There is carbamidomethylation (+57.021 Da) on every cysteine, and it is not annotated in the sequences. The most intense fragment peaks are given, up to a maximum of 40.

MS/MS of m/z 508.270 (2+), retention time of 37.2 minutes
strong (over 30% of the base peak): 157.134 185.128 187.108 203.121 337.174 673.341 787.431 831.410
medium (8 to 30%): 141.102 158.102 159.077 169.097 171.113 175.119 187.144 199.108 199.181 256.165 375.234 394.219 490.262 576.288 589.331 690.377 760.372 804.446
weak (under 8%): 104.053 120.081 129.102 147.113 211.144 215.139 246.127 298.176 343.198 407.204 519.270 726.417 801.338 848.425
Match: ALASPGASWR
Estimated confidence: 99%
Elemental formula: C45H70N14O13
Monoisotopic mass: 1014.5247 Da
Share of listed intensity explained: 57%
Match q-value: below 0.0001
Stretches of unproven order: A1-L2, A7-W9
Annotated peaks: a2 (157.13), internal-AS (159.08), y1 (175.12), b2 (185.13), b3 (256.17), y6++ (337.17), b4 (343.20), y8-H2O++ (407.20), y4 (519.27), y5 (576.29), y6 (673.34), y7 (760.37), y8 (831.41)

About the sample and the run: Species sampled: Chlamydomonas reinhardtii. The sample: strain: 21gr (CC-1690, mt+); genotype: wild type; material: cilia. For digestion, trypsin was used. Spectra were acquired by HCD fragmentation; the instrument was Q Exactive HF.